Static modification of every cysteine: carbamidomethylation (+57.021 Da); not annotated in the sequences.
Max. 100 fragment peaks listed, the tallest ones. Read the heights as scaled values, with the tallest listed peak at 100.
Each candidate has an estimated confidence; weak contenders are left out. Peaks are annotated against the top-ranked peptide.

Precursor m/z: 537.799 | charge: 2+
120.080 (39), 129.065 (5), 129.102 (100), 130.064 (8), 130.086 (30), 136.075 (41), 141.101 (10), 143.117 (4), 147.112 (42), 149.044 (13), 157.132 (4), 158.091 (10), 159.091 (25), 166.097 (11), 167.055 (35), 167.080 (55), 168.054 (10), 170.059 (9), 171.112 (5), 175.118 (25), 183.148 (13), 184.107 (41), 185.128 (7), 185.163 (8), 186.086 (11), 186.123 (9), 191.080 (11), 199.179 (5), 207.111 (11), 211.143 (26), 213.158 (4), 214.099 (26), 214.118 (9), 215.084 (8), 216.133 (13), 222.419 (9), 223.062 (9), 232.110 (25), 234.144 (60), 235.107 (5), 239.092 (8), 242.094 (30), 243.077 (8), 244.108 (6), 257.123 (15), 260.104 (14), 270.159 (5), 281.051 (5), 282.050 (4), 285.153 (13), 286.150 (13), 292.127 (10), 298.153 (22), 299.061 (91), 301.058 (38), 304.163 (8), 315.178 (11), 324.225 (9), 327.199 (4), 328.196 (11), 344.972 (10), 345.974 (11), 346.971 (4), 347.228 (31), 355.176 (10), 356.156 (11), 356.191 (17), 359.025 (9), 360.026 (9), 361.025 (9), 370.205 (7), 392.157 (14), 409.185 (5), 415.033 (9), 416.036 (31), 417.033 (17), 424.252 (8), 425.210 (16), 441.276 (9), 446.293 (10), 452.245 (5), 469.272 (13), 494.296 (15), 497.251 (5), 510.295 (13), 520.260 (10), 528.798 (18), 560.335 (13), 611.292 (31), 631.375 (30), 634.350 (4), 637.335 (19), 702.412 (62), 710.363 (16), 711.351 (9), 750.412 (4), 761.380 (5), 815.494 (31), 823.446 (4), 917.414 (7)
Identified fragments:
129.102,y1-18
130.086,y1-17
147.112,y1
216.133,y2-18
232.110,a2
234.144,y2
242.094,b2-18
243.077,b2-17
257.123,int. AAN
260.104,b2
285.153,int. ANV
327.199,int. NVL
347.228,y3
355.176,b3-18
356.191,int. AANV
370.205,int. IAAN
446.293,y4
497.251,b5-18
528.798,parent-18^2
560.335,y5
611.292,b6-18
631.375,y6
702.412,y7
710.363,b7-18
711.351,b7-17
815.494,y8
823.446,b8-18
Best match: QMIAANVLSK
Assignment confidence: 99%
Other candidates: none
Formula: C46H83N13O14S
Monoisotopic mass: 1073.5903 Da
Intensity explained: 39%
Protein match: ATP-dependent RNA helicase DHX8 (Dhx8, A2A4P0)
Taxon: Mus musculus

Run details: Sample source (organism): Mus musculus. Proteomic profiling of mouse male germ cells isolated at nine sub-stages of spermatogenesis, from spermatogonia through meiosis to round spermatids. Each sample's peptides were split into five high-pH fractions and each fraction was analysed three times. The sample: material: male germ cells; fraction: fraction 4. The proteins underwent trypsin digestion. Fragment spectra were generated by HCD and measured on Q Exactive HF.